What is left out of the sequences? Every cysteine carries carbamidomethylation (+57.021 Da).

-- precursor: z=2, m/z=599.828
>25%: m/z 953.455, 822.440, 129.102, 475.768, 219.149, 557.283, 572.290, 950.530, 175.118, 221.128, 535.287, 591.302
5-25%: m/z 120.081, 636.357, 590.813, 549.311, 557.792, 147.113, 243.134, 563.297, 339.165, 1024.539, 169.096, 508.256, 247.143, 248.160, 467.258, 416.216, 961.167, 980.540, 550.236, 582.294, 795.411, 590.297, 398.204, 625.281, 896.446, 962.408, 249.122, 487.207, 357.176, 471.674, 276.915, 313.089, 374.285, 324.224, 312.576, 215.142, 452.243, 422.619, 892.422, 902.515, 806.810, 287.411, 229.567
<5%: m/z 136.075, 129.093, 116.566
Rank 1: TFKWSSTLTK
Match probability: 99%
Formula: C56H87N13O16
Bond coverage: 6 of 9
Precursor neutral mass: 1197.641 Da
Peak identities:
y1	147.113
y2	248.160
y6	636.357
y7	822.440
y8	950.530
y8^2+	475.768
y9^2+	549.311
b2	249.122
b4	563.297
y1-H2O	129.102
y8-NH3^2+	467.258
a2	221.128
precursor-H2O^2+	590.813
imm(F)	120.081

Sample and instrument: Recorded for this sample: run type: standard. The fragmentation method was HCD. Sample: chemically synthesised peptides.